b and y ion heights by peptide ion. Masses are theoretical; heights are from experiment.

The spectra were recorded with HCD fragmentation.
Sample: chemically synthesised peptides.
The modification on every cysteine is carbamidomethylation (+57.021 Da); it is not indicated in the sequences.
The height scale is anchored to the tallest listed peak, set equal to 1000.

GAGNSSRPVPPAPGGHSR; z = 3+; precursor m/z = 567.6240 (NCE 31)
129.066   80 (b2) | 186.087   60 (b3) | 305.656   890 (y6^2+) | 364.178   90 (b8^2+) | 389.701   100 (y8^2+) |
413.712   90 (b9^2+) | 438.228   750 (y9^2+) | 456.231   50 (y4) | 462.238   410 (b10^2+) | 510.765   180 (b11^2+) |
513.253   190 (y5) | 546.283   150 (b12^2+) | 610.306   1000 (y6) | 630.295   80 (b7) | 657.855   100 (y13^2+) |
681.343   270 (y7) | 701.371   190 (y14^2+) | 758.392   120 (y15^2+) | 778.395   620 (y8) | 786.903   410 (y16^2+) |
826.417   660 (b9) | 875.448   240 (y9) | 1091.559   260 (b12)

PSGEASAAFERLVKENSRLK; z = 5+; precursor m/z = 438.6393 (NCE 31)
147.113   180 (y1) | 185.092   120 (b2) | 242.114   200 (b3) | 260.197   90 (y2) | 309.190   40 (y5^2+) |
371.156   470 (b4) | 373.711   70 (y6^2+) | 414.926   40 (y10^3+) | 416.298   10 (y3) | 437.759   150 (y7^2+) |
442.193   250 (b5) | 457.940   80 (y11^3+) | 503.330   80 (y4) | 506.963   530 (y12^3+) | 529.225   90 (b6) |
530.642   1000 (y13^3+) | 554.321   510 (y14^3+) | 583.332   190 (y15^3+) | 617.373   230 (y5) | 621.886   70 (y10^2+) |
686.407   130 (y11^2+) | 746.416   240 (y6) | 759.941   260 (y12^2+) | 795.460   200 (y13^2+) | 830.978   30 (y14^2+) |
874.510   110 (y7)

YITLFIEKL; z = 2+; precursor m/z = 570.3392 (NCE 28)
132.102   30 (y1) | 260.197   150 (y2) | 277.155   400 (b2) | 378.202   150 (b3) | 389.239   130 (y3) |
491.286   20 (b4) | 502.324   120 (y4) | 638.355   30 (b5) | 649.392   290 (y5) | 751.439   10 (b6) |
762.476   140 (y6) | 863.524   1000 (y7) | 880.482   10 (b7) | 976.608   70 (y8)

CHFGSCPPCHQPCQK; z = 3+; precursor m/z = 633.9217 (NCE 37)
147.113   150 (y1) | 275.171   90 (y2) | 298.097   1000 (b2) | 375.128   20 (b6^2+) | 435.202   120 (y3) |
445.165   250 (b3) | 502.187   80 (b4) | 527.732   80 (y8^2+) | 532.255   600 (y4) | 576.258   350 (y9^2+) |
589.219   130 (b5) | 620.726   60 (b10^2+) | 660.313   20 (y5) | 684.755   60 (b11^2+) | 728.300   60 (y12^2+) |
749.249   230 (b6) | 797.372   90 (y6) | 801.834   70 (y13^2+) | 943.355   60 (b8) | 957.403   30 (y7) |
1054.456   210 (y8) | 1103.386   20 (b9) | 1151.508   310 (y9)

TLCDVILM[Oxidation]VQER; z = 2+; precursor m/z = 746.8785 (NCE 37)
175.119   761 (y1) | 215.139   826 (b2) | 304.162   283 (y2) | 432.220   478 (y3) | 490.197   457 (b4) |
531.289   674 (y4) | 589.265   130 (b5) | 678.324   565 (y5) | 702.349   22 (b6) | 791.408   1000 (y6) |
904.492   761 (y7) | 1003.560   217 (y8) | 1118.587   217 (y9) | 1278.618   217 (y10)

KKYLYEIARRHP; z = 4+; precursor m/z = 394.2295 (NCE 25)
116.071   80 (y1) | 129.102   60 (b2^2+) | 137.082   10 (y3^3+) | 253.130   10 (y2) | 257.197   10 (b2) |
267.176   20 (b4^2+) | 318.688   50 (y5^2+) | 347.858   80 (y8^3+) | 348.708   10 (b5^2+) | 375.230   380 (y6^2+) |
420.261   20 (b3) | 439.751   1000 (y7^2+) | 441.263   20 (b10^3+) | 482.605   100 (y11^3+) | 486.949   20 (b11^3+) |
521.283   580 (y8^2+) | 577.825   50 (y9^2+) | 659.357   40 (y10^2+) | 661.391   10 (b10^2+)

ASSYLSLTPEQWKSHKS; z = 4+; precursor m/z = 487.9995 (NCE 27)
106.050   40 (y1) | 159.076   60 (b2) | 234.145   30 (y2) | 371.204   20 (y3) | 376.193   140 (y9^3+) |
409.172   20 (b4) | 409.875   70 (y10^3+) | 450.738   10 (y7^2+) | 458.236   20 (y4) | 476.581   10 (y12^3+) |
515.259   30 (y8^2+) | 522.256   30 (b5) | 563.786   1000 (y9^2+) | 586.331   20 (y5) | 614.309   370 (y10^2+) |
615.316   60 (b16^3+) | 670.852   90 (y11^2+) | 714.367   100 (y12^2+) | 722.372   20 (b7) | 770.910   40 (y13^2+) |
772.410   30 (y6) | 900.469   10 (y7) | 1126.564   10 (y9)

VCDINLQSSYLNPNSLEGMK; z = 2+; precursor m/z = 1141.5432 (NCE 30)
260.106   190 (b2) | 335.175   170 (y3) | 375.133   660 (b3) | 464.217   170 (y4) | 488.217   130 (b4) |
577.301   110 (y5) | 602.260   140 (b5) | 664.333   120 (y6) | 715.344   180 (b6) | 843.403   30 (b7) |
875.429   1000 (y8) | 989.472   480 (y9) | 1102.556   250 (y10) | 1265.620   130 (y11) | 1352.651   140 (y12) |
1439.683   320 (y13) | 1567.742   90 (y14) | 1680.826   40 (y15)

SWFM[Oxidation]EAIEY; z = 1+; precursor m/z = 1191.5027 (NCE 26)
274.119   80 (b2) | 311.124   20 (y2) | 421.187   150 (b3) | 424.208   20 (y3) | 568.222   270 (b4) |
697.265   370 (b5) | 768.302   1000 (b6) | 771.323   60 (y6) | 881.386   530 (b7) | 918.391   50 (y7) |
1010.429   280 (b8)